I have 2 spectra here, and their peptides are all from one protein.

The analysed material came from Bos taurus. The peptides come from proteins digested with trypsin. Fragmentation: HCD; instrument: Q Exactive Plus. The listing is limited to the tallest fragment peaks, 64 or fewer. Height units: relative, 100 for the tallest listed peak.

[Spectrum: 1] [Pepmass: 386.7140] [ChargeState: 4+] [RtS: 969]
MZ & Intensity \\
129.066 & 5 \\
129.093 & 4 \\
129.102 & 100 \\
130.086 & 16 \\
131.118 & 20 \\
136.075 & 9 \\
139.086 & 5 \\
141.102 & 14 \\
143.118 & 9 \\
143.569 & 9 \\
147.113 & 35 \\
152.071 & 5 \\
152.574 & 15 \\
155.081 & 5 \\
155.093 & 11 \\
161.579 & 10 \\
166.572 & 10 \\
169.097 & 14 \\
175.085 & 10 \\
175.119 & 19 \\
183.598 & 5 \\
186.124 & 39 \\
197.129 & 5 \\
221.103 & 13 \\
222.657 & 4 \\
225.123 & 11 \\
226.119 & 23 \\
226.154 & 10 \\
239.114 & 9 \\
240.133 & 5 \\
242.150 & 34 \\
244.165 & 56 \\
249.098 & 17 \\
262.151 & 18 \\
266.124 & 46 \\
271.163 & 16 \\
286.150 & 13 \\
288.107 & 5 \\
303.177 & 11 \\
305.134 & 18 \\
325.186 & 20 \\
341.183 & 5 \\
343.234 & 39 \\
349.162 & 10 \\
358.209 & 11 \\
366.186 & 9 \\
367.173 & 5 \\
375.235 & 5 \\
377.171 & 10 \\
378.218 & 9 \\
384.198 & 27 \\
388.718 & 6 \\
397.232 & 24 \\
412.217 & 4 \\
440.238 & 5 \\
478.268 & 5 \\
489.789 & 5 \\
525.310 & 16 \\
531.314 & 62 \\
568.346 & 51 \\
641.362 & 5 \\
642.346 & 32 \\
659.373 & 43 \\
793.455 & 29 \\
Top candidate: HQTQAGKPQPLNPK
ID confidence: confident, 99%
Peak assignments:
- 129.102: y1-H2O
- 130.086: y1-NH3
- 147.113: y1
- 175.085: b3-H2O^2
- 226.154: y2-H2O
- 239.114: b4-H2O^2
- 244.165: y2
- 249.098: b2-NH3
- 266.124: b2
- 325.186: internal-PLN
- 341.183: y3-NH3
- 349.162: b3-H2O
- 358.209: y3
- 367.173: b3
- 388.718: y7-NH3^2
- 397.232: y7^2
- 489.789: y9^2
- 525.310: y10^2
- 568.346: y5
- 793.455: y7

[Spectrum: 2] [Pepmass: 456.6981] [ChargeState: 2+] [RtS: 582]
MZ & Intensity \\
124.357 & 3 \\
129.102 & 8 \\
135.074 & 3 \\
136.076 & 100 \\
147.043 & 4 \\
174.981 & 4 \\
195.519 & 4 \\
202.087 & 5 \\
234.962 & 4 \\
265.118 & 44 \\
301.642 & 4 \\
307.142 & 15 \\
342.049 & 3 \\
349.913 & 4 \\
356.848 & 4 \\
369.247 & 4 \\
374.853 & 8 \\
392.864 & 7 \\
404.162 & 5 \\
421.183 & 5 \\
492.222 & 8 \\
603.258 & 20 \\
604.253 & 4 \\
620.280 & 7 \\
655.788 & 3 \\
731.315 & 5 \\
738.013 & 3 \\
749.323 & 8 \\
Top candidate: YEQANC[+57.0215]K
ID confidence: confident, 99%
Peak assignments:
- 129.102: y1-H2O
- 136.076: imm(Y)
- 265.118: a2
- 307.142: y2
- 404.162: y3-NH3
- 421.183: y3
- 492.222: y4
- 603.258: y5-NH3
- 620.280: y5
- 731.315: y6-H2O
- 749.323: y6

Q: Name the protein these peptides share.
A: Beta-crystallin B2 (CRYBB2, P02522).

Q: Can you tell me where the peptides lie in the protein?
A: HQTQAGKPQPLNPK (5-18), YEQANCK (62-68).

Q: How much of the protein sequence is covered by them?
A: 10% (21 of 205 residues).